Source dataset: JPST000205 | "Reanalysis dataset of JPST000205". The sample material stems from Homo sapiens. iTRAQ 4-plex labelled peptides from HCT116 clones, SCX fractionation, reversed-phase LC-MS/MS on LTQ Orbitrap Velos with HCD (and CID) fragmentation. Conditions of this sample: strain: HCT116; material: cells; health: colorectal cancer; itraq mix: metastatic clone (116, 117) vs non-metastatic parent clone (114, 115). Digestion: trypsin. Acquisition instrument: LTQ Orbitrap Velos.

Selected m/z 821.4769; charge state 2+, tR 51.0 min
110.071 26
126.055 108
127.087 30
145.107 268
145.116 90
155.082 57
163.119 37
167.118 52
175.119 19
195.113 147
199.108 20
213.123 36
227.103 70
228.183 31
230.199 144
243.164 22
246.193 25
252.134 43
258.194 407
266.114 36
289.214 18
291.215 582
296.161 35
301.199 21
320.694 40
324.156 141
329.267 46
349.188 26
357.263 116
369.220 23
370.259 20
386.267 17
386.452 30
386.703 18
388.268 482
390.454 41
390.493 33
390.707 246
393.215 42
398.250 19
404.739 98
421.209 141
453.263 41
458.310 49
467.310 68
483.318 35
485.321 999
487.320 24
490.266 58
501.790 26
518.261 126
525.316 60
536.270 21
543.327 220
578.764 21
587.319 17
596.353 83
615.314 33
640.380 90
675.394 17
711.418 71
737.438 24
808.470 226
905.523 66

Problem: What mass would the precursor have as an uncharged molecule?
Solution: By the relation M = (m/z − 1.00728) × 2, M is 1640.939 Da.

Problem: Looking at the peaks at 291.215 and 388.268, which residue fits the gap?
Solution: Gap: 97.053 | Match: proline (P) | Residue mass: 97.053

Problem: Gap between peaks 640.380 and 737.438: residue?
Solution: With a residue mass of 97.053, proline (P) matches the gap of 97.058.

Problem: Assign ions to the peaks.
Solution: 485.321 = y(3) | 291.215 = y(1) | 388.268 = y(2) | 258.194 = b(1) | 145.107 = tag ion | 808.470 = y(6) | 543.327 = b(4) | 195.113 = internal PP | 230.199 = a(1) | 421.209 = internal PPPE | 324.156 = internal PPE | 518.261 = internal PPPPE | 357.263 = b(2) | 404.739 = y(6)^2 | 640.380 = b(5) | 596.353 = y(4)-18 | 711.418 = y(5) | 227.103 = internal PE | 467.310 = y(3)-18 | 905.523 = y(7) | 525.316 = b(4)-18 | 155.082 = internal GP | 167.118 = internal PP-28 | 458.310 = a(3) | 329.267 = a(2) | 252.134 = internal GPP | 453.263 = y(7)^2 | 615.314 = internal PPPPPE | 127.087 = internal GP-28 | 501.790 = y(8)^2 | 349.188 = internal GPPP | 737.438 = b(6) | 370.259 = y(2)-18 | 199.108 = internal PE-28

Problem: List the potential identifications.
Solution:
* (itraq4)-LVEGPPPPPEPPK(itraq4) | high, 99%

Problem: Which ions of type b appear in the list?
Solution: b1, b2, b4, b5 and b6.

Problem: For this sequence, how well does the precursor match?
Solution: That is an error of +0.7 ppm, since the calculated m/z is 821.4763.